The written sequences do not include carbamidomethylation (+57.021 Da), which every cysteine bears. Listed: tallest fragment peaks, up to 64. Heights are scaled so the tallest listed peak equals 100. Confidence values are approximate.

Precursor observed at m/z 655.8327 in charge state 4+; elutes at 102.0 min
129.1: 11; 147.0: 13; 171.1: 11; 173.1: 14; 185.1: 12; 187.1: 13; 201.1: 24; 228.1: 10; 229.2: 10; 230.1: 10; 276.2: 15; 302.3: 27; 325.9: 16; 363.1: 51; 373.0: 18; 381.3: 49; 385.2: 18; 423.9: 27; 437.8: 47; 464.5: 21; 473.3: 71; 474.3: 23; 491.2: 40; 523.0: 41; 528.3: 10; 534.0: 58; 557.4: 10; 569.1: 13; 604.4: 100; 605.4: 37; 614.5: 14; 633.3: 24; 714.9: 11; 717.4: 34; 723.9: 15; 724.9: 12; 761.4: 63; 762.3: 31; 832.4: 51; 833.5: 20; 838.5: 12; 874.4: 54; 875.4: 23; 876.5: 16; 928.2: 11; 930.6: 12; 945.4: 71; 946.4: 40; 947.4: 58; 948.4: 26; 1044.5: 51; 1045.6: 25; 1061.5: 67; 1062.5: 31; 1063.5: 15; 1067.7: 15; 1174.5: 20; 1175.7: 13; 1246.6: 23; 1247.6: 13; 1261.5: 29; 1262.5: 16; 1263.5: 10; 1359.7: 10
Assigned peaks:
129.1,y1-H2O
147.0,y1
276.2,y2
363.1,y3
381.3,b6 2+
437.8,b7 2+
473.3,b8 2+
491.2,y4
523.0,b9 2+
604.4,y5
605.4,y5 isotope
633.3,b5
714.9,b13-H2O 2+
717.4,y6
723.9,b13 2+
761.4,b6
762.3,b6 isotope
832.4,y7
833.5,y7 isotope
838.5,y15 2+
874.4,b7
875.4,b7 isotope
930.6,y17 2+
945.4,b8
946.4,b8 isotope
947.4,y8
948.4,y8 isotope
1044.5,b9
1045.6,b9 isotope
1061.5,y9
1062.5,y9 isotope
1174.5,y10
1175.7,y10 isotope
1246.6,b11
1247.6,b11 isotope
1261.5,y11
1262.5,y11 isotope
1359.7,b12
First choice: DDRVFQLAVSDLSLNDDILQSEK
ID confidence: confident, 99%
Not ruled out: none found
Precursor mass error: -0.4 ppm | Explained intensity: 75% | Organism: Mus musculus

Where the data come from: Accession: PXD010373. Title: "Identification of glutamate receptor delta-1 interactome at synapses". Source organism: Mus musculus. The study maps proteins that bind the glutamate receptor delta-1 (GluD1) at developing synapses, to explain how it organises inhibitory synapses. GluD1 was immunoprecipitated from synaptic membrane fractions of postnatal day 15 mouse brains in three independent replicates, each compared with a control pull-down using total rabbit IgG. Conditions of this sample: strain: Swiss; material: brain synaptic membrane fraction; time: postnatal day 15; extract: immunoprecipitation, on-bead tryptic digest. Proteins were digested with trypsin. The peptide ions were fragmented by HCD; the mass spectrometer was Orbitrap Fusion Lumos. Fragment tolerance: 0.5 m/z.